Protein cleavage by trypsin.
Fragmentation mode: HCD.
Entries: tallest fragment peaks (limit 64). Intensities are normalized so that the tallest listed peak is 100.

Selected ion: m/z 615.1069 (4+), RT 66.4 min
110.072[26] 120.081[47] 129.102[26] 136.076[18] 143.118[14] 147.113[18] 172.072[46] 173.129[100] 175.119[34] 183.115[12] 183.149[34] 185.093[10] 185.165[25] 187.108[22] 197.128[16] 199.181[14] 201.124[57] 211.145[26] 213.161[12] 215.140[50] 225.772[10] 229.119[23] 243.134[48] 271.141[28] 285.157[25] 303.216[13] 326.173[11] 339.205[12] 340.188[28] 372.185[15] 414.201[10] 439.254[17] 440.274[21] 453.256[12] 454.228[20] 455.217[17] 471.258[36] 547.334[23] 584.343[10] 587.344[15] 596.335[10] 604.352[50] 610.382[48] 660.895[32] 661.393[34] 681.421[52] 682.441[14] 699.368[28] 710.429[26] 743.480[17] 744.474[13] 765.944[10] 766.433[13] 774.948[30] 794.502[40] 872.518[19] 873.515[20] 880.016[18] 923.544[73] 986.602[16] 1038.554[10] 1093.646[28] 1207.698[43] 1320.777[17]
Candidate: SLGNVIDPLEVINGIELAGLHKR, probability 0.90
Molecular formula: C109H185N31O33
Share of listed intensity explained: 79%
Residues whose order the peaks leave open: S1-L2, G3-N4, P8-L9, G14-I15, G19-L20
Peak labels:
110.072[26](Imm-H) 120.081[47](?) 129.102[26](?) 136.076[18](?) 143.118[14](?) 147.113[18](?) 172.072[46](int GN) 173.129[100](a2) 175.119[34](y1) 183.115[12](b2-18) 183.149[34](int PL-28) 185.093[10](?) 185.165[25](int VI-28) 187.108[22](?) 197.128[16](?) 199.181[14](?) 201.124[57](b2) 211.145[26](int PL) 213.161[12](int VI) 215.140[50](int LE-28) 225.772[10](?) 229.119[23](int ID) 243.134[48](int LE) 271.141[28](int GNV) 285.157[25](int LGN) 303.216[13](y2) 326.173[11](int IDP) 339.205[12](?) 340.188[28](int PLE) 372.185[15](b4) 414.201[10](int NGIE) 439.254[17](int IDPL) 440.274[21](y3) 453.256[12](?) 454.228[20](b5-17) 455.217[17](int DPLE) 471.258[36](b5) 547.334[23](y10(2+)) 584.343[10](b6) 587.344[15](?) 596.335[10](?) 604.352[50](y11(2+)) 610.382[48](y5) 660.895[32](y12(2+)) 661.393[34](y12(2+) iso1) 681.421[52](y6) 682.441[14](?) 699.368[28](b7) 710.429[26](y13(2+)) 743.480[17](?) 744.474[13](?) 765.944[10](y14-18(2+)) 766.433[13](y14-17(2+)) 774.948[30](y14(2+)) 794.502[40](y7) 872.518[19](?) 873.515[20](?) 880.016[18](y16(2+)) 923.544[73](y8) 986.602[16](?) 1038.554[10](b10) 1093.646[28](y10) 1207.698[43](y11) 1320.777[17](y12)